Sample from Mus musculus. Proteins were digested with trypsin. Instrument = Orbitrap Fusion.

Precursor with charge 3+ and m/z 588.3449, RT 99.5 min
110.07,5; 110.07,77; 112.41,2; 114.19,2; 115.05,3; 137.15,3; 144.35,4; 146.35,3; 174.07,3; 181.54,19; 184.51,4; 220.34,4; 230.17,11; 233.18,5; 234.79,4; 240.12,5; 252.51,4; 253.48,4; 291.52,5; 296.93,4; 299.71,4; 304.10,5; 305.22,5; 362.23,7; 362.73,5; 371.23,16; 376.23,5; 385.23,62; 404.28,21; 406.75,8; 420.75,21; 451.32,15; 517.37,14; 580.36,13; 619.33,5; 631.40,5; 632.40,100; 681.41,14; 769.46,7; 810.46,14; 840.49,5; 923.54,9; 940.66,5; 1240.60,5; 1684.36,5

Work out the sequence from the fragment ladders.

The precursor sits at m/z 588.3449 with charge 3+, so the neutral mass is 1762.013 Da.

y ladder from the C-terminus, baseline water + proton = 19.018:
y1 451.32: +432.30 = K(+304.21)
y2 580.36: +129.04 = E
y3 681.41: +101.05 = T
y4 810.46: +129.05 = E
y5 923.54: +113.08 = L/I
From the final y ion to the full peptide (MH+): 839.48 = a gap, left open

Series: b; read from: N-terminus; start: a proton (1.007):
b1 404.28: +403.27 = V with the terminal +304.21
b2 517.37: +113.09 = L/I
b3 632.40: +115.03 = D
b4 769.46: +137.06 = H
b5 840.49: +71.03 = A

(tmtpro)-VIDHAIETEK(tmtpro) is the matched peptide, and its calculated mass is 1762.012 Da. The mass differences alone cannot distinguish L from I.

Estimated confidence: very strong, 99%
Fragment ions: 110.07: imm(H), 305.22: intact tag, 376.23: b4-H2O^2, 385.23: b4^2, 404.28: b1, 420.75: b5^2, 451.32: y1, 517.37: b2, 580.36: y2, 632.40: b3, 681.41: y3, 769.46: b4, 810.46: y4, 840.49: b5, 923.54: y5